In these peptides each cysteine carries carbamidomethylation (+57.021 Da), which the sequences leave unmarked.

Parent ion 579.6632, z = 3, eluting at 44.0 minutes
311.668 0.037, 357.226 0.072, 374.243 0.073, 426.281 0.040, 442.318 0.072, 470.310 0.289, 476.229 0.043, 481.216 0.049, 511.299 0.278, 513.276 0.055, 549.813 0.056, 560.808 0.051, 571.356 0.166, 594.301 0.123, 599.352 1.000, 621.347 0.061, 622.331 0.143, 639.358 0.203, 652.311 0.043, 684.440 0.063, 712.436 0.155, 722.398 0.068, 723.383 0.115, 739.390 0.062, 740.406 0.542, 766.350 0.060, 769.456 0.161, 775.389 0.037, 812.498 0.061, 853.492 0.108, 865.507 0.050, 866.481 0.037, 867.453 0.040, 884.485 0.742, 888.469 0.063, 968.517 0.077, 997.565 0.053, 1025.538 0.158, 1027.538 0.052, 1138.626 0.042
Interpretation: RVTIELGDLTQHNLK, probability 0.99
Modified residues: none; Theoretical neutral mass: 1735.9581 Da; Precursor error: +5.6 ppm; Explained intensity: 89%; Bonds covered: 11 of 14; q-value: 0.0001
Fragment ions:
311.668 0.037 = y5-NH3 2+, 357.226 0.072 = b3, 374.243 0.073 = y3, 426.281 0.040 = n/a, 442.318 0.072 = a4, 470.310 0.289 = b4, 476.229 0.043 = n/a, 481.216 0.049 = internal-TQHN, 511.299 0.278 = y4, 513.276 0.055 = y9 2+, 549.813 0.056 = b10 2+, 560.808 0.051 = y10-H2O 2+, 571.356 0.166 = a5, 594.301 0.123 = n/a, 599.352 1.000 = b5, 621.347 0.061 = n/a, 622.331 0.143 = y5-NH3, 639.358 0.203 = y5, 652.311 0.043 = n/a, 684.440 0.063 = a6, 712.436 0.155 = b6, 722.398 0.068 = y6-H2O, 723.383 0.115 = y6-NH3, 739.390 0.062 = b13 2+, 740.406 0.542 = y6, 766.350 0.060 = n/a, 769.456 0.161 = b7, 775.389 0.037 = n/a, 812.498 0.061 = n/a, 853.492 0.108 = y7, 865.507 0.050 = n/a, 866.481 0.037 = b8-H2O, 867.453 0.040 = b8-NH3, 884.485 0.742 = b8, 888.469 0.063 = n/a, 968.517 0.077 = y8, 997.565 0.053 = b9, 1025.538 0.158 = y9, 1027.538 0.052 = n/a, 1138.626 0.042 = y10

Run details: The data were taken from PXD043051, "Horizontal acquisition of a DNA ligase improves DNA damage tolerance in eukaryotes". The sample was obtained from Adineta vaga. Soluble protein extraction by Dounce lysis, dialysis, FASP tryptic digestion, nanoUHPLC (C18 25 cm) on timsTOF Pro (Bruker) nanoLC-MS/MS. Sample conditions: material: whole animal soluble protein extract. The digest was prepared with trypsin. The mass spectrometer was timsTOF Pro.